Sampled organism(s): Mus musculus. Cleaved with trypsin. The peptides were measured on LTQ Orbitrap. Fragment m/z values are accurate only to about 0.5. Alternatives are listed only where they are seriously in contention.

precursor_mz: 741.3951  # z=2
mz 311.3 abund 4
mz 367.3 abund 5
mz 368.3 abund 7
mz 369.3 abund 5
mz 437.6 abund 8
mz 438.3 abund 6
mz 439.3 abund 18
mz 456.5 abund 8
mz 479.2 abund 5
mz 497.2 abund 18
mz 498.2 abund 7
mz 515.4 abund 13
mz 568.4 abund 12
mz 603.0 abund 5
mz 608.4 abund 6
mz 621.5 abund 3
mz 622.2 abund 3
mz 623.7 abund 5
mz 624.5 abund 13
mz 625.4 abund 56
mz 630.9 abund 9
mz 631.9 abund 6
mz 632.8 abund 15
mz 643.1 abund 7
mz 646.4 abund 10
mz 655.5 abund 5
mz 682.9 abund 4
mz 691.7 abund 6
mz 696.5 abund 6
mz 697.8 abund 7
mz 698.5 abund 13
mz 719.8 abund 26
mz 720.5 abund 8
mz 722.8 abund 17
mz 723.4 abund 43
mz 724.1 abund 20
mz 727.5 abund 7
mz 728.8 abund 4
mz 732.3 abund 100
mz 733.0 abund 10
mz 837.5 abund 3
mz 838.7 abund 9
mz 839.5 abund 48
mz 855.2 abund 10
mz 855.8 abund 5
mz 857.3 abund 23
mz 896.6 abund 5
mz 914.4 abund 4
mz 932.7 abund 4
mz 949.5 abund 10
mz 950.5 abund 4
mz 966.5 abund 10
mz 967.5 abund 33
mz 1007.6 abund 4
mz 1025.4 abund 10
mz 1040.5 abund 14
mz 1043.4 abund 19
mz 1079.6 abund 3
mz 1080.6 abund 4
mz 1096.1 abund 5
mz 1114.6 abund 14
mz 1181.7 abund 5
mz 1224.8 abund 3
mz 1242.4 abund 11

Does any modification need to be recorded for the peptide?
Yes, this peptide carries a heavy SILAC label on K14.

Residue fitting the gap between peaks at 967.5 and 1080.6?
A gap of 113.1 fits leucine or isoleucine (L/I), residue mass 113.1.

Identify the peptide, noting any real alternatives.
ATQTLQTLGEAQSK[+6.0201], 99%

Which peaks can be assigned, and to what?
ion	m/z
y3	368.3
y4	439.3
b5-H2O	497.2
b5	515.4
y5	568.4
y6-NH3	608.4
y6	625.4
y12-H2O++	646.4
y12++	655.5
b7-NH3	727.5
prec-H2O++	732.3
y8	839.5
b8	857.3
b9-H2O	896.6
b9	914.4
y9-H2O	949.5
y9	967.5
b10-H2O	1025.4
b10	1043.4
y10	1080.6
b11	1114.6
y11	1181.7
b12-H2O	1224.8

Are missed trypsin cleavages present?
Missed cleavages: none.

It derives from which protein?
Myb-binding protein 1A (Mybbp1a, Q7TPV4), residues 1060 to 1073.

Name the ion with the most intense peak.
It is prec-H2O++ at m/z 732.3: the whole peptide after loss of water.

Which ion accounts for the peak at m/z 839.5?
Ion: y8. m/z: 839.5. Corresponds to the last 8 residues (TLGEAQSK), charge 1+.